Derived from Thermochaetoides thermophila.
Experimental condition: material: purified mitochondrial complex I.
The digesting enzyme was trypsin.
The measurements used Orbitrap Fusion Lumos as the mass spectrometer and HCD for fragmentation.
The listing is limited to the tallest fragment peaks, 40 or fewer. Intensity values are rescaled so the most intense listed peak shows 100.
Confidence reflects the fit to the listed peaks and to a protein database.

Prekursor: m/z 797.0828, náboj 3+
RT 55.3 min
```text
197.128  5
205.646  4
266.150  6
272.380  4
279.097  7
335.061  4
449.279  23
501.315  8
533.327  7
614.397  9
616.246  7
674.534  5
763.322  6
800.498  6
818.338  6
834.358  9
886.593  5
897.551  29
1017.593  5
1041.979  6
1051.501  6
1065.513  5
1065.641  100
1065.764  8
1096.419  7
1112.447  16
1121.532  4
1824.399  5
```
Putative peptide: NLNNC[+57.0215]FAYDLVPAPSVLAAALR - 90%
Modifications: carbamidomethylation on C5
Molecular formula: C107H169N29O31S
Calculated mass: 2388.2260 Da
Error: +0.2 ppm
Explained intensity: 77%
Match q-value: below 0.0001
Source protein: Cytochrome c oxidase subunit 6, mitochondrial (CTHT_0028390, G0S7J7)
Location: 77-98
Taxon: Chaetomium thermophilum
What each peak is:
```text
197.128  5 (internal-VP)
205.646  4 (?)
266.150  6 (internal-PAP)
272.380  4 (?)
279.097  7 (internal-YD)
335.061  4 (?)
449.279  23 (y9^2)
501.315  8 (y5)
533.327  7 (y11^2)
614.397  9 (y6)
616.246  7 (b5)
674.534  5 (?)
763.322  6 (b6)
800.498  6 (y8)
818.338  6 (?)
834.358  9 (b7)
886.593  5 (?)
897.551  29 (y9)
1017.593  5 (?)
1041.979  6 (?)
1051.501  6 (?)
1065.513  5 (?)
1065.641  100 (y11)
1065.764  8 (?)
1096.419  7 (?)
1112.447  16 (b9)
1121.532  4 (?)
1824.399  5 (?)
```